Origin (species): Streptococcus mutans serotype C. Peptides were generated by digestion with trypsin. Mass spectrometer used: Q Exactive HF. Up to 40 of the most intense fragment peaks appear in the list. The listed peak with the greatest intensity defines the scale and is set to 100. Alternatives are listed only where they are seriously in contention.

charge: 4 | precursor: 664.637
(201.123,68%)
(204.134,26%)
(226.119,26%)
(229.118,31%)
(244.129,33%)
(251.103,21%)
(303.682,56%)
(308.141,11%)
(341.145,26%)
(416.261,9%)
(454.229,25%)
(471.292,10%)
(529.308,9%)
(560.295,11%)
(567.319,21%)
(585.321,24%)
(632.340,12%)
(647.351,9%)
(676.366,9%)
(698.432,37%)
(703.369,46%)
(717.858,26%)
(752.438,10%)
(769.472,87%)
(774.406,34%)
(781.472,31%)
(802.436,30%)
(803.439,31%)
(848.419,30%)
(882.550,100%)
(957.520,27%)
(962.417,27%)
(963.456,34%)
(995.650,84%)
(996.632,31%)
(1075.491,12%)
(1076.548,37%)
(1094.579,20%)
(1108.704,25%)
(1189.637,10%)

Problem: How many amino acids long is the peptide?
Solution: A total of 25 residues.

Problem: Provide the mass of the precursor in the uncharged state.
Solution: (m/z − 1.00728) × 4 = 2654.519 Da.

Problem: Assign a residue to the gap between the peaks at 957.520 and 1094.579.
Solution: The two peaks differ by 137.059; this matches histidine (H), residue mass 137.059.

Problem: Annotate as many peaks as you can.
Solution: 204.134 y2 +GK, 471.292 y5 +PAV, 698.432 y7 +AR, 769.472 y8 +A, 882.550 y9 +L, 995.650 y10 +I, 1108.704 y11 +I, 781.472 y15^2+, 229.118 b2 +DL, 585.321 b5 +DKI, 957.520 b9, 1094.579 b10 +H, 717.858 b13^2+ +PDQ, 774.406 b14^2+ +L, 752.438 y8-NH3, 454.229 b4-H2O, 567.319 b5-H2O, 201.123 a2, 244.129 int DK, 341.145 int PDQ

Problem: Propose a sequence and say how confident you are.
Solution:
* DLDKITTGLHPDQLIILAARPAVGK | high
Likely also present: DFKNDNLDILVATDVAAR, 3+, precursor 664.01. Ions: 416.261 y4, 703.369 y7, 802.436 y8, 962.417 b8